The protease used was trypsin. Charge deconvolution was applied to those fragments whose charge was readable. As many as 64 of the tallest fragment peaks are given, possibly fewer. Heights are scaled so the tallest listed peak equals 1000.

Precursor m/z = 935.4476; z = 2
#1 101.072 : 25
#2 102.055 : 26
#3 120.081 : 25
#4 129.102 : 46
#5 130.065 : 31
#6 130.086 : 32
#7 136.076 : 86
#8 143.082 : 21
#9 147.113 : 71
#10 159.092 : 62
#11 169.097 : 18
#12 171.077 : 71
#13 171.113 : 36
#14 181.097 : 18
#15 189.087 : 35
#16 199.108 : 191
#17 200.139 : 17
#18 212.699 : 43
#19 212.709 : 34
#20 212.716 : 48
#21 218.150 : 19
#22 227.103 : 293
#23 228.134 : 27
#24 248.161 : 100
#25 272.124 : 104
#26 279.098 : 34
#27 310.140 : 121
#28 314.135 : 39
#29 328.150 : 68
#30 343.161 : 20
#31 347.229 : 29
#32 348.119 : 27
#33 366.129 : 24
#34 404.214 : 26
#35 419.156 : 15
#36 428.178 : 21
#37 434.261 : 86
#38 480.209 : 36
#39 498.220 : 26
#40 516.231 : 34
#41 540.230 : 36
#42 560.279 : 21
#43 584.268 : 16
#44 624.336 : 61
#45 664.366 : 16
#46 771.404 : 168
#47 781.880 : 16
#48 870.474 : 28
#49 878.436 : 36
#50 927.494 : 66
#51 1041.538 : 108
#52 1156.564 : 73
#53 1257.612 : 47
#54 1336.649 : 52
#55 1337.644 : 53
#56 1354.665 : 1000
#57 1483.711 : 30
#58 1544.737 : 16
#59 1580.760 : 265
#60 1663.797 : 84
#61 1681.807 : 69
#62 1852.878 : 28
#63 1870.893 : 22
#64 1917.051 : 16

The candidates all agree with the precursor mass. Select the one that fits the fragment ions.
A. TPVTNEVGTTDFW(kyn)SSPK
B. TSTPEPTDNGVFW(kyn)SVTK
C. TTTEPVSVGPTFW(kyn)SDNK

The answer is B. b and y ions matched: 2 for A, 17 for B and 1 for C.

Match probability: 0.90
Explained peaks: 102.055 (immonium E), 120.081 (immonium F), 129.102 (y1-H2O), 130.086 (y1-NH3), 147.113 (y1), 159.092 (immonium W), 171.077 (b2-H2O), 171.113 (int(TP-CO)), 181.097 (int(TP-H2O)), 189.087 (b2), 199.108 (int(TP)), 227.103 (int(PE)), 248.161 (y2), 272.124 (b3-H2O), 310.140 (int(TPE-H2O)), 314.135 (int(PTD)), 328.150 (int(TPE)), 347.229 (y3), 428.178 (int(PTDN)), 434.261 (y4), 498.220 (b5-H2O), 516.231 (b5), 540.230 (int(PEPTD)), 584.268 (int(PTDNGV)), 624.336 (y5), 771.404 (y6), 781.880 (y14-H2O²⁺), 870.474 (y7), 927.494 (y8), 1041.538 (y9), 1156.564 (y10), 1257.612 (y11), 1336.649 (y12-H2O), 1337.644 (y12-NH3), 1354.665 (y12), 1483.711 (y13), 1580.760 (y14), 1663.797 (y15-H2O), 1681.807 (y15)